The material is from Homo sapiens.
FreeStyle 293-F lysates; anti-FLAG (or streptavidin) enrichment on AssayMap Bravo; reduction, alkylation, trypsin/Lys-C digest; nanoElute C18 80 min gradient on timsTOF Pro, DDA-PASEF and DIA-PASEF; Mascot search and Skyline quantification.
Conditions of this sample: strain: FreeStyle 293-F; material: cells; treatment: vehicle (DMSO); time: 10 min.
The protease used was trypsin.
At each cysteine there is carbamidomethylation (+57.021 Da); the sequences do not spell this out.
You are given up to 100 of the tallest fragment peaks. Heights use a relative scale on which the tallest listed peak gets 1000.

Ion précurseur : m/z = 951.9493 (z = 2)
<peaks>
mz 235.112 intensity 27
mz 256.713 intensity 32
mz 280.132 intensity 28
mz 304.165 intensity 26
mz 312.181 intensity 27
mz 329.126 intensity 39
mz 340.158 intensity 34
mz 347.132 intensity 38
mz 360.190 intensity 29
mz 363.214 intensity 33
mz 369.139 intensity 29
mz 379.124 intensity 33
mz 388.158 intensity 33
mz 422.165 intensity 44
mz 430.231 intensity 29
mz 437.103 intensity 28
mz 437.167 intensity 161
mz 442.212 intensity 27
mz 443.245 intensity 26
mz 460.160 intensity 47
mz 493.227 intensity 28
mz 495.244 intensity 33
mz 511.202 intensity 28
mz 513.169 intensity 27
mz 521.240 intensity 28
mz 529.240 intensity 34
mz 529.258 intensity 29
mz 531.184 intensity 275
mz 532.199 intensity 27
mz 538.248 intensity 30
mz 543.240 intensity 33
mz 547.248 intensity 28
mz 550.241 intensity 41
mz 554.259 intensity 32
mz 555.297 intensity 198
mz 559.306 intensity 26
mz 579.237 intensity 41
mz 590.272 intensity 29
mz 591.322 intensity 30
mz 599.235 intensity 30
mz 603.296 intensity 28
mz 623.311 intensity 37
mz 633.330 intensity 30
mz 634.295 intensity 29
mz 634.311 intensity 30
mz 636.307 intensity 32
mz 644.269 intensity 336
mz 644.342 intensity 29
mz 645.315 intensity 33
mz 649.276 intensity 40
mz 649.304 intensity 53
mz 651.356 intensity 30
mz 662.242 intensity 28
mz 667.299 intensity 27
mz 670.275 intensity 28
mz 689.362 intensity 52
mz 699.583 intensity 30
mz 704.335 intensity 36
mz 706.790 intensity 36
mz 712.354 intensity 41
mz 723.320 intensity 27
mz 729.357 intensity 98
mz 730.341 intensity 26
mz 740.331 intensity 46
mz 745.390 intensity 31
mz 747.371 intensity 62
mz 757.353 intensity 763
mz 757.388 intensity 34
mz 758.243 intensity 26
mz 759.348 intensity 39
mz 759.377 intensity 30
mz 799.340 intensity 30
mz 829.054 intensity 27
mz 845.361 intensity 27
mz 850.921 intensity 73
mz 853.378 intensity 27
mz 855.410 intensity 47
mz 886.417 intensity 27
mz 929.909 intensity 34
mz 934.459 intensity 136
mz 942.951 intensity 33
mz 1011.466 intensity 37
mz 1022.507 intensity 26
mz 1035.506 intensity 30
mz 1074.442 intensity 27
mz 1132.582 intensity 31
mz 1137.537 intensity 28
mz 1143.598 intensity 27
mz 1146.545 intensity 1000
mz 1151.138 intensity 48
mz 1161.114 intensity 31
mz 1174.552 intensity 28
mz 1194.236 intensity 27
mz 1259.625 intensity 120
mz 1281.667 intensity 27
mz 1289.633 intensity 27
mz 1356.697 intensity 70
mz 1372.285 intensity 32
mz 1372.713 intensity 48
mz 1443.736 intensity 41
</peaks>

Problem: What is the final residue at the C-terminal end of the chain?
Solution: Arginine (R)

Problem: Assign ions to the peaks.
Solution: y5 (667.299); y8 +PAV (934.459); y10 +PD (1146.545); y11 +L (1259.625); y12 +L (1372.713); y13 +A (1443.736); y15++ +PC (850.921); b5 (531.184); b6 +L (644.269); b7 +L (757.353); b11 (1137.537); y4-NH3 (521.240); y5-H2O (649.304); b5-H2O (513.169); a7 (729.357); p-H2O++ (942.951); int PCA (329.126); int PCAL (442.212); int PCALL (555.297)

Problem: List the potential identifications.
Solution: SDPCALLPDPAVEESFR (99%)

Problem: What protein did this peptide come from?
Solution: CREB-regulated transcription coactivator 2 (CRTC2, Q53ET0), residues 672 to 688.

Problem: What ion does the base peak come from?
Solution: The ion y10 gives the peak at m/z 1146.545; it corresponds to the last 10 residues (PDPAVEESFR), charge 1+.